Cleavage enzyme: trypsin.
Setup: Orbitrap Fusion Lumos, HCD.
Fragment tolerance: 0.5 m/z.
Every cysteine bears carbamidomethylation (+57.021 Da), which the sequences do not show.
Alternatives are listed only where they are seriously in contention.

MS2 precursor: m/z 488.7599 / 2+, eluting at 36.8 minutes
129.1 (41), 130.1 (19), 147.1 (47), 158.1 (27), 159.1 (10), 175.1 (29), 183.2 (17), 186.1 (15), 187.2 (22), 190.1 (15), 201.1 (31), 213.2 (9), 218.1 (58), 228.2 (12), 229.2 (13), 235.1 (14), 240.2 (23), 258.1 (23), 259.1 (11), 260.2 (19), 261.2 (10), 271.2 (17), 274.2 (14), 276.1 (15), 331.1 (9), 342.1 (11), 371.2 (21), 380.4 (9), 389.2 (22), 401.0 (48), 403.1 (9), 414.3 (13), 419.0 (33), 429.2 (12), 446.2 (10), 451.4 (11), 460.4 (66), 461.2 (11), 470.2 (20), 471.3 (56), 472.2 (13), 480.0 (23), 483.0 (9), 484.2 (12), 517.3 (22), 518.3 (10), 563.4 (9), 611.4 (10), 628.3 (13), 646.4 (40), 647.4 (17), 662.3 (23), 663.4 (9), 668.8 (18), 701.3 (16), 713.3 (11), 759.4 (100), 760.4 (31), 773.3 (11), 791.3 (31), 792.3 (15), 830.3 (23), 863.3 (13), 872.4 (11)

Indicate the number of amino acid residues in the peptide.
8 amino acid residues.

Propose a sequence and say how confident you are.
GCLEKIEK (0.99)

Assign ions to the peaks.
y_1-H2O 129.1, y_1 147.1, a_2 190.1, b_2 218.1, y_2-H2O 258.1, y_2 276.1, b_3 331.1, y_3-H2O or y_6-H2O^2 371.2, y_6^2 380.4, y_3 389.2, y_7^2 or b_4 460.4, precursor-H2O^2 480.0, y_4 517.3, y_4 M+1 518.3, y_5 646.4, y_5 M+1 647.4, b_6 701.3, y_6 759.4, y_6 M+1 760.4, b_7 830.3